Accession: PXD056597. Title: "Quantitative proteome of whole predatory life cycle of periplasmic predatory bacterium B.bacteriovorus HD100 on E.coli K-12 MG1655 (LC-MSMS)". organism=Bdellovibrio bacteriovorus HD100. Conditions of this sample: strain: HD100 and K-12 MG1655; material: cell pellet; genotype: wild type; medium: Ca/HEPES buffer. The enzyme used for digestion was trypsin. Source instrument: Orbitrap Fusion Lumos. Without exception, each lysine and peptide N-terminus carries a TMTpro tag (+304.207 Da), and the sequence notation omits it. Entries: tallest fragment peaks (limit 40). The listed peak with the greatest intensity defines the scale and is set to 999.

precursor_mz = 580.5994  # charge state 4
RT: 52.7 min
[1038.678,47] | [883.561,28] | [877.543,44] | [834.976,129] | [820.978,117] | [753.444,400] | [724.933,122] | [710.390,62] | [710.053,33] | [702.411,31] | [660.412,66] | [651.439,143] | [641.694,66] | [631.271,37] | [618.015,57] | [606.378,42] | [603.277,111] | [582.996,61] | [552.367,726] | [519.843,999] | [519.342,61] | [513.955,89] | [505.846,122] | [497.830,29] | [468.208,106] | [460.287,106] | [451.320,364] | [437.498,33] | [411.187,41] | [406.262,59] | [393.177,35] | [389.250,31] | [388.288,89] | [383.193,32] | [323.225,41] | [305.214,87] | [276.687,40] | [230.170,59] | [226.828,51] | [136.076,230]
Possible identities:
- TVTKPPSEGYVTK: high, 99%
Elemental formula: C87[13C]21H178N18[15N]6O30 | Calculated mass: 2318.3667 Da | Error: +0.8 ppm | Matched intensity: 72% | Bond coverage: 9 of 12 | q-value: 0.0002 | From protein: Peptidase, M16 family (Bd1078, Q6MNZ4) | Measured neutral mass: 2318.368 Da | Order taken from the database: V2-T3, P5-S7
Peak assignments:
ion	m/z
y1+	451.320
y2+	552.367
y2++	276.687
y3+	651.439
b1+	406.262
b3+	606.378
b4+	1038.678
b4++	519.843
b7++	660.412
b8++	724.933
b9++	753.444
b10++	834.976
int PPSE	411.187
int PPSEG	468.208
int PPSEGY	631.271
immonium Y	136.076
tag ion	305.214